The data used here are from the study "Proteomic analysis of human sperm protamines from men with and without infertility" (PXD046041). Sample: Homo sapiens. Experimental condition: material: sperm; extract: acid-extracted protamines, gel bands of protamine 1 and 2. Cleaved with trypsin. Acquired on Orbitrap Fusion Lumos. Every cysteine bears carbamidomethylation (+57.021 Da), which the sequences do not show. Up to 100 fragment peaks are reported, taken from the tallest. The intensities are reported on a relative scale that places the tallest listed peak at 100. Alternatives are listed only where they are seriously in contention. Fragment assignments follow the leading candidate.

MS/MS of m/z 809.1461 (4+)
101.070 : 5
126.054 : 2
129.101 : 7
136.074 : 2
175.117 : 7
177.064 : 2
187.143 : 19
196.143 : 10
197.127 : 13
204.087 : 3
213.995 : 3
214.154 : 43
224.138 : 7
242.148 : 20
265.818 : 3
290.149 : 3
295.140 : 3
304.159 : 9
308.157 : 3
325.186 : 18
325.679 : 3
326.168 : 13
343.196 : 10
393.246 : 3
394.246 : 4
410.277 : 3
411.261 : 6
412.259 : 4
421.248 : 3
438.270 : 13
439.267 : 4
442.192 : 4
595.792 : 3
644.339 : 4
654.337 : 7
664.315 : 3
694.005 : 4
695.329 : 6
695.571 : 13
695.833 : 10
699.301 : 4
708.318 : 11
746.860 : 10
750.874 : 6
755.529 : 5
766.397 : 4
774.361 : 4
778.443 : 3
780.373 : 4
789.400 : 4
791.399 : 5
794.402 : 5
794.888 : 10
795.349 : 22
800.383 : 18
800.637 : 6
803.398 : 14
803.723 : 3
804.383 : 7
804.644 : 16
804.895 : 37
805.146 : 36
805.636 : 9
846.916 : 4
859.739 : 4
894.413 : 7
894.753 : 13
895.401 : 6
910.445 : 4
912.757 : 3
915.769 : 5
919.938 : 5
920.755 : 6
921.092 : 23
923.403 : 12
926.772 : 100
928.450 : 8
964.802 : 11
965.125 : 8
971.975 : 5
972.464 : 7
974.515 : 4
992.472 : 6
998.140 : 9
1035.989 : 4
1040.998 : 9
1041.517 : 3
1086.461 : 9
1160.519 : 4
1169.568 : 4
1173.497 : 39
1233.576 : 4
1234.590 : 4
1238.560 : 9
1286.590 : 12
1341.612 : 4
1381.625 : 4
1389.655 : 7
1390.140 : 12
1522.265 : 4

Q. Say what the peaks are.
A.
101.070	a1
136.074	Imm-Y
175.117	y1
214.154	a2
224.138	b2-18
242.148	b2
304.159	y2
325.186	b3-18
326.168	b3-17
343.196	b3
438.270	b4-18
442.192	int. PSQE
694.005	y18^3
708.318	y6
795.349	y7
800.383	y14^2
804.644	precursor-18^4
804.895	precursor-17^4
805.146	precursor-17^4 iso1
894.413	y23^3
894.753	y23^3 iso1
910.445	b16^2
919.938	y16-17^2
923.403	y8
926.772	y24^3
928.450	y16^2
971.975	y17^2
998.140	y26^3
1086.461	y9
1173.497	y10
1233.576	y21^2
1286.590	y11
1389.655	y24^2

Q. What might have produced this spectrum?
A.
* QITIPSQEQEHSQKANKISYQSSSTEER [0.99]

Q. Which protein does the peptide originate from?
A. Semenogelin-1 (SEMG1, P04279), residues 329 to 356.

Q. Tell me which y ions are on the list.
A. y1, y2, y6, y7, y8, y9, y10, y11, y14, y16, y17, y18, y21, y23, y24 and y26.

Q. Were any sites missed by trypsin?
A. 2, located after K14 and K17.

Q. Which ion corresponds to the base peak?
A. The peak at m/z 926.772 comes from y24^3, that is, the last 24 residues (PSQEQEHSQKANKISYQSSSTEER), charge 3+.